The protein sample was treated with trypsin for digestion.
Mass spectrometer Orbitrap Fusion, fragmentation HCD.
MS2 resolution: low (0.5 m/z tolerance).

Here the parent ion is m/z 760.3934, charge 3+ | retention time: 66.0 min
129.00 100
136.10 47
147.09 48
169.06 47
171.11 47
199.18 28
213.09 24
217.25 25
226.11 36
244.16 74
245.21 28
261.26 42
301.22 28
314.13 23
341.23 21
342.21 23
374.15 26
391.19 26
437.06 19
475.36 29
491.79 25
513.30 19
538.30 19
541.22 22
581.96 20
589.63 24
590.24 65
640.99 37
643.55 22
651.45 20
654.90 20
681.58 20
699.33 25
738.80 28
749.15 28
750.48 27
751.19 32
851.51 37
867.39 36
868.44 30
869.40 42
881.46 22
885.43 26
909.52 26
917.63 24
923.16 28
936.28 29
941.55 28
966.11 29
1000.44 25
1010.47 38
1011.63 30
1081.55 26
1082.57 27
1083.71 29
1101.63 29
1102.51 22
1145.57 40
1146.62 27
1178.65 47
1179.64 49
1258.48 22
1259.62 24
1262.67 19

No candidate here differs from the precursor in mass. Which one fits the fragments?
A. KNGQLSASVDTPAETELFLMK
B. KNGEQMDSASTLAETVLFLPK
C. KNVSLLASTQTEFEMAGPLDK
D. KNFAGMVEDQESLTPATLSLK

Result: A, KNGQLSASVDTPAETELFLMK. In terms of matched b and y ions, the counts are 15 for A, 4 for B, 4 for C and 4 for D.

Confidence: 99%
Identified fragments: y1 at 147.09, y3 at 391.19, y4 at 538.30, y5 at 651.45, y7 at 881.46, y8 at 1010.47, y9 at 1081.55, y10 at 1178.65, y10^2 at 590.24, b5 at 541.22, b7 at 699.33, b9 at 885.43, b10 at 1000.44, b11 at 1101.63, b15^2 at 750.48, y1-18 at 129.00, y3-17 at 374.15, y11-17 at 1262.67, y17-18^2 at 917.63, b2-17 at 226.11, b9-18 at 867.39, b10-18^2 at 491.79, a5 at 513.30, y8 isotope at 1011.63, b11 isotope at 1102.51